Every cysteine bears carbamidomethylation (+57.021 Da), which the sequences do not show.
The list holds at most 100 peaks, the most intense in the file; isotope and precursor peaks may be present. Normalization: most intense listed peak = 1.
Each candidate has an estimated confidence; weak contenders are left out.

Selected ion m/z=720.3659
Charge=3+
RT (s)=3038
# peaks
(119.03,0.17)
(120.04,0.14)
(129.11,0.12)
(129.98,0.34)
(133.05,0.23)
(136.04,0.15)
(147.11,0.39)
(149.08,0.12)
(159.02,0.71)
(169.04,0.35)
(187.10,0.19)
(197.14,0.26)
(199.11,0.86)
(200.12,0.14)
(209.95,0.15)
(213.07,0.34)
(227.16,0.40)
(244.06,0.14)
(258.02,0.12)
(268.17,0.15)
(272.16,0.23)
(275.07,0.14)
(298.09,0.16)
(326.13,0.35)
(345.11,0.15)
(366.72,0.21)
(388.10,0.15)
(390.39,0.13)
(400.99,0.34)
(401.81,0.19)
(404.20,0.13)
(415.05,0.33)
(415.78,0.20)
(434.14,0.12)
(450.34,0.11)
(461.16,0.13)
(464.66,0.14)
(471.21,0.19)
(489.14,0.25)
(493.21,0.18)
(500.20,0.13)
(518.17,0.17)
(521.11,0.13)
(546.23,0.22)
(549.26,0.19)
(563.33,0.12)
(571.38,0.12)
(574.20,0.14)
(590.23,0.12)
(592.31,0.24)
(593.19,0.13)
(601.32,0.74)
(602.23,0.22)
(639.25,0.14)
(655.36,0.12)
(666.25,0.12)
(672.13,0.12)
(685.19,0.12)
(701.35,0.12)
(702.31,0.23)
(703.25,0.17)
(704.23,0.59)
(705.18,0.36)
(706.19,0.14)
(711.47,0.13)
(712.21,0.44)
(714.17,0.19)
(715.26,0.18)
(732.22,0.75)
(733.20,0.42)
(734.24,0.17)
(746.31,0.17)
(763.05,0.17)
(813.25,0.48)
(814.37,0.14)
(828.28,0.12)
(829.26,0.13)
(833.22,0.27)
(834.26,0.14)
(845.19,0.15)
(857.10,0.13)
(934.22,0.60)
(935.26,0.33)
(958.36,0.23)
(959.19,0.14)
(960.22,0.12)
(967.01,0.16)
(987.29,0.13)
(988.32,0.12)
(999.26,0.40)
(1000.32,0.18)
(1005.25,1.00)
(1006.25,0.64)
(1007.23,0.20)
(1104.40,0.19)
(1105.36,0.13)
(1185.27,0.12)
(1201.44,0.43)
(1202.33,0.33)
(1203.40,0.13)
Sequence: LLPDIYGWPVATENWEQK
P(correct): 0.90
Elemental formula: C102H147N23O29; Calculated monoisotopic mass: 2158.0735 Da; Share of listed intensity explained: 38%; Cleavages seen: 11 of 17; Measured neutral mass: 2158.076 Da; Order not shown by the fragments: P3-W8
Identified fragments: immonium Y 136.04 | y1 147.11 | immonium W 159.02 | a2 199.11 | b2 227.16 | y2-NH3 258.02 | y2 275.07 | y3 404.20 | y4 590.23 | y10^2 601.32 | y5 704.23 | y6 833.22 | y6+i 834.26 | y7 934.22 | y7+i 935.26 | b8 958.36 | b8+i 959.19 | y16^2 967.01 | y8-H2O 987.29 | y8 1005.25 | y8+i 1006.25 | y9 1104.40 | y9+i 1105.36 | y10 1201.44 | y10+i 1202.33

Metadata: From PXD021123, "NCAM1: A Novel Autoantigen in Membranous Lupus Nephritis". The sample was prepared from Homo sapiens. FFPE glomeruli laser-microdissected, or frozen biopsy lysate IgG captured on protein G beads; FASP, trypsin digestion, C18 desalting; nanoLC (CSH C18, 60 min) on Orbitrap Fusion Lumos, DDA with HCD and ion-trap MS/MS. Experimental condition: material: frozen kidney biopsy tissue; extract: IgG co-immunoprecipitation (protein G beads). Digestion of the proteins employed trypsin. Instrument for these spectra: Orbitrap Fusion Lumos. Fragment masses are of low resolution, good to about 0.5 m/z.